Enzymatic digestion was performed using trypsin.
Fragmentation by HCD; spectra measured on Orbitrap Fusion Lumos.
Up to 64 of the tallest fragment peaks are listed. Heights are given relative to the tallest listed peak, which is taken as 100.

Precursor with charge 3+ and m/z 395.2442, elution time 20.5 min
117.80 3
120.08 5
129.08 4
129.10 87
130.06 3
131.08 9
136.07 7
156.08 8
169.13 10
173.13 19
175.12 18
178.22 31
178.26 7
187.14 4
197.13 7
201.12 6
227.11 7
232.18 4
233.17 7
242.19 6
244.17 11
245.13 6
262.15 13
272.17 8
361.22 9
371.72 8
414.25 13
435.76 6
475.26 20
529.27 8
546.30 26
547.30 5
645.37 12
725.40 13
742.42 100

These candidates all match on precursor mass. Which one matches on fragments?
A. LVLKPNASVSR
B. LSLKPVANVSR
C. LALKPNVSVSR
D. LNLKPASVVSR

Pick B, LSLKPVANVSR. Per candidate, the matched b and y ions number 3 for A, 10 for B, 3 for C and 3 for D.

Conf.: high, 99%
Labelled peaks:
173.13  a2
175.12  y1
197.13  internal-PV
201.12  b2
242.19  internal-LK
245.13  y2-NH3
262.15  y2
361.22  y3
371.72  y7 2+
435.76  y8 2+
475.26  y4
529.27  y5-NH3
546.30  y5
645.37  y6
725.40  y7-NH3
742.42  y7